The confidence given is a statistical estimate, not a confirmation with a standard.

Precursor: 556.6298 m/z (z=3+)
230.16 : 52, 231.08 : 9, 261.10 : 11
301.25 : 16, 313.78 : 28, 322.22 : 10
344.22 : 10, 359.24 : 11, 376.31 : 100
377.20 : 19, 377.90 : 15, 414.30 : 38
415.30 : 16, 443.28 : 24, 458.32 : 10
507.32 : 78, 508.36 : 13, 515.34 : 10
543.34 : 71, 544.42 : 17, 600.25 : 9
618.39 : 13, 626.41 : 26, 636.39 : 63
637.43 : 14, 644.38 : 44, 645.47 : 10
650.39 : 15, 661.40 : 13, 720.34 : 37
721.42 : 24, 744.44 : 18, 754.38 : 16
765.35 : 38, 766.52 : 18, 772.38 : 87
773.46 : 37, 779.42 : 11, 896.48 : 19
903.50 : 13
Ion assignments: b1 301.25 | y1-NH3 359.24 | y1 376.31 | y1 isotope 377.20 | b5-H2O 2+ 377.90 | b2 414.30 | b6-H2O 2+ 443.28 | y2 507.32 | y2 isotope 508.36 | a3 515.34 | b3 543.34 | b3 isotope 544.42 | y3-H2O 618.39 | b4-H2O 626.41 | y3 636.39 | y3 isotope 637.43 | b4 644.38 | b4 isotope 645.47 | y4 765.35 | y4 isotope 766.52 | b5 772.38 | b5 isotope 773.46 | y5 896.48 | b6 903.50
Suggested sequence: [+229.1629]-ALETQMEEMK[+229.1629] (very strong)
PTMs: a TMT 6/10/11-plex tag on the N-terminus and a TMT 6/10/11-plex tag on K10
Calculated mass: 1666.8676 Da
Mass error: -0.0 ppm
Share of listed intensity explained: 73%
Protein: Myosin-11 (Myh11, O08638)
Protein positions: 1536-1545
Species: Mus musculus
Precursor neutral mass: 1666.868 Da

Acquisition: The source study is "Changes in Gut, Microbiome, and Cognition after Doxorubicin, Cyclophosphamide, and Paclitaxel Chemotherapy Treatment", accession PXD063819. Material from Mus musculus was analysed. The sample was digested using trypsin. What were the spectra measured on? Orbitrap Eclipse. Low-resolution MS/MS; allow 0.5 m/z on fragment masses.